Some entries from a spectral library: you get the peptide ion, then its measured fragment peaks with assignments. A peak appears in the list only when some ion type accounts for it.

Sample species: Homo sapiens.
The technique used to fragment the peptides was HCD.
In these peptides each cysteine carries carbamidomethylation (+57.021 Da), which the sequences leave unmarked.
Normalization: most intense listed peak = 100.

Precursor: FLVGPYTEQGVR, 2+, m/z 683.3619
102.055 4 imm(E)
120.081 55 imm(F)
127.087 5 int GP-CO
129.102 11 int VG-CO
136.076 11 imm(Y)
155.082 10 int GP
157.097 2 int VG
175.119 15 y1
185.165 4 int LV-CO
213.160 3 int LV
233.165 96 a2
261.160 95 b2
318.145 3 int GPY
331.208 6 y3
360.228 6 b3
417.250 4 b4
459.268 9 y4
466.232 5 y8-H2O^2
475.241 35 y8^2
494.746 6 y9-H2O^2
503.752 17 y9^2
553.286 8 y10^2
588.309 11 y5
674.353 3 prec-H2O^2
689.358 22 y6
852.421 13 y7
949.474 46 y8
989.470 3 y9-NH3
1006.496 100 y9
1105.565 46 y10
Chance of being right: 0.99

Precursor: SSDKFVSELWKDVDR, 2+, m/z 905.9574
120.081 11 imm(F)
159.092 3 imm(W)
175.072 3 b2
175.120 62 y1
244.130 37 int DK
272.089 8 b3-H2O
290.099 7 b3
290.148 9 y2
313.151 3 int SDK-H2O
331.165 4 int SDK
389.215 46 y3
391.199 3 int DKF
400.185 9 b4-H2O
418.195 28 b4
504.243 28 y4
537.265 12 a5
547.254 27 b5-H2O
565.263 55 b5
632.336 23 y5
636.339 8 a6
646.325 6 b6-H2O
664.333 43 b6
697.363 13 y11^2
751.370 7 b7
761.410 47 y12^2
818.418 38 y6
880.410 8 b8
896.946 30 prec-H2O^2
897.452 37 prec-H2O^2 13C
931.505 33 y7
993.488 10 b9
1060.548 18 y8
1147.579 100 y9
1179.566 7 b10
1246.649 76 y10
1307.666 3 b11
1393.719 60 y11
1422.703 8 b12
1636.792 16 b14
Chance of being right: 0.99